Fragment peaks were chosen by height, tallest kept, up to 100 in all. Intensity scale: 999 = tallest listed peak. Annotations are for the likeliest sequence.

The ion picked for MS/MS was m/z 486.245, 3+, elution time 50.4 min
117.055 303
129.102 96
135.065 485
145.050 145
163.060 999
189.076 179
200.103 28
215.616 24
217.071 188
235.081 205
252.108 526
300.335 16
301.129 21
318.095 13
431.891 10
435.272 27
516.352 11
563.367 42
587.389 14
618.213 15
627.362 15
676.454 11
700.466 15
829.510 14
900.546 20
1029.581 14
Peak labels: y3 at 435.272, y4 at 563.367, y5 at 676.454, y10+++ at 431.891, b2 at 301.129, b5 at 618.213
Suggested sequence: YHSDDYIKFLR
Confidence: strong, 90%
Calculated monoisotopic mass: 1455.7147 Da | Matched intensity: 4% | Cleavages seen: 6 of 10 | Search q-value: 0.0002 | Taxon: Mus musculus | Observed mass: 1455.713 Da | Stretches of unproven order: S3-D5, F9-R11
Looks chimeric with: IAQLEAELALQKK (3+, m/z 485.62): y4 at 516.352, y5 at 587.389, y7 at 829.510, y8 at 900.546

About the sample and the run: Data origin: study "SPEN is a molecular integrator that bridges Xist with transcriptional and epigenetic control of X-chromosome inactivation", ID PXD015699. Sample origin: Mus musculus. Conditions of this sample: material: nuclear extract; extract: GFP-trap immunoprecipitate. Digestion was done with trypsin. Instrument used: Q Exactive HF-X. Fragmentation used: HCD.